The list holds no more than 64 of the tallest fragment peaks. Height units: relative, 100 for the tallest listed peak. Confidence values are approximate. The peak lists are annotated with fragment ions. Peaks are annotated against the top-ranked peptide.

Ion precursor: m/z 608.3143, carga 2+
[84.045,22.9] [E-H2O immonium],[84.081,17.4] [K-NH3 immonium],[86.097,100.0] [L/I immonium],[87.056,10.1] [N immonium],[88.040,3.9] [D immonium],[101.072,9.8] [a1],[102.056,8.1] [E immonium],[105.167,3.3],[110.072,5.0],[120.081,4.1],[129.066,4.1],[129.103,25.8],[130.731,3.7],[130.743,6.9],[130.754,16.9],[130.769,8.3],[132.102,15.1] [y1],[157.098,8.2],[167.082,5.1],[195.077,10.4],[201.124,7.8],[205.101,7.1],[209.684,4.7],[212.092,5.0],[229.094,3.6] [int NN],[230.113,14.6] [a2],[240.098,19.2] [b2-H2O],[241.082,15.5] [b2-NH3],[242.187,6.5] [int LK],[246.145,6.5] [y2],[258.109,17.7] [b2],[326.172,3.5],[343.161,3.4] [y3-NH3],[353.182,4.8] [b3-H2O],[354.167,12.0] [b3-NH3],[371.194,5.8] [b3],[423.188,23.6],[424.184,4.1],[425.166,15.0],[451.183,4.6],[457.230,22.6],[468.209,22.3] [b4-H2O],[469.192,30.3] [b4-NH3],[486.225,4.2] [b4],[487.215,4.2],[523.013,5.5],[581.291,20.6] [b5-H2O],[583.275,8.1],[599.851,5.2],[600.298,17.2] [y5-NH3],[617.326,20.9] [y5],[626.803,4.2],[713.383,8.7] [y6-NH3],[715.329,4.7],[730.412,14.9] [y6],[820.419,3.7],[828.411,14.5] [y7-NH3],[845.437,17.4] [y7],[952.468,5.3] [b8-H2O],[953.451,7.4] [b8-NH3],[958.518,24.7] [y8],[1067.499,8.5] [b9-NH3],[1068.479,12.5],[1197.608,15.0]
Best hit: QELDLKENNL
Est. probability: 0.99
Modified residues: none | Precursor error: -0.2 ppm | Explained intensity: 66% | From protein: Volume-regulated anion channel subunit LRRC8C (LRRC8C, Q8TDW0) | Protein positions: 615-624 | Species: Homo sapiens | Observed mass: 1214.614 Da

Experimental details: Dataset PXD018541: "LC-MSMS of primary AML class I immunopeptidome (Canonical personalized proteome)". Species of origin: Homo sapiens. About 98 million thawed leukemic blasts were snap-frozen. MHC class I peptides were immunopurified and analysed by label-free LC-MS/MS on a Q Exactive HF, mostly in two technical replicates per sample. Experimental condition: material: leukemic blasts; clinical group: acute myeloid leukemia; extract: MHC class I peptides. The analysis was done without digesting the sample with a protease. Data were collected on Q Exactive HF.